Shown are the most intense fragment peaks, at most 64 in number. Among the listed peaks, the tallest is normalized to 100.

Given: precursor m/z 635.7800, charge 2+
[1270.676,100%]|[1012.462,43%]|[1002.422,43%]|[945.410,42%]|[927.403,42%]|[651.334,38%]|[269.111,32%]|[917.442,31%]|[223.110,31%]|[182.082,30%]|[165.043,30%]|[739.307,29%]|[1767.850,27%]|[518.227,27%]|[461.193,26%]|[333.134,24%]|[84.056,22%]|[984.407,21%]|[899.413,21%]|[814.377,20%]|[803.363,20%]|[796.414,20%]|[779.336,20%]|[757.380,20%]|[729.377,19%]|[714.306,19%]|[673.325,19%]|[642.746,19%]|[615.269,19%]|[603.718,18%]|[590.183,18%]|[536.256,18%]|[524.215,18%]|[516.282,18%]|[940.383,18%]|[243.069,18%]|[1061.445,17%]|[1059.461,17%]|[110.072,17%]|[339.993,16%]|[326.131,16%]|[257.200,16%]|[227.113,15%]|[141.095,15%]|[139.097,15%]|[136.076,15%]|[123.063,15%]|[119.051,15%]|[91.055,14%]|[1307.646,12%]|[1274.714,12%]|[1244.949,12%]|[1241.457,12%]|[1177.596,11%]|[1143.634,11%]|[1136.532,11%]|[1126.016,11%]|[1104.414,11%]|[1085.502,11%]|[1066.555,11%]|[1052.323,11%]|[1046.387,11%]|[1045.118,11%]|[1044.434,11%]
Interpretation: EEAERAAGMGSY (confidence 0.99)
Modifications: none | Chemical formula: C51H79N15O21S | Cleavages seen: 6 of 11 | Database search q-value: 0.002 | Source protein: Zinc finger protein 593 (ZNF593, O00488) | Species: Homo sapiens | Neutral mass: 1269.545 Da | Order not fixed by the main ion series: A3-R5, A6-G8
Ion assignments: 182.082 is y1+, 269.111 is y2+, 326.131 is y3+, 1012.462 is y10+, 615.269 is b5+, 814.377 is b8+, 945.410 is b9+, 1002.422 is b10+, 927.403 is b9-H2O+, 984.407 is b10-H2O+, 136.076 is imm(Y)

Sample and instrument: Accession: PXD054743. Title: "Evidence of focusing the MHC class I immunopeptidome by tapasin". Source organism: Homo sapiens. Conditions of this sample: strain: LCL 721.220; material: B-lymphoblast cell line; genotype: HLA-B*44:02 with tapasin; extract: MHC class I immunoaffinity purified peptides, acid eluted; fraction: 7. No protease digestion was performed before the peptides were measured. Instrument | TripleTOF 5600.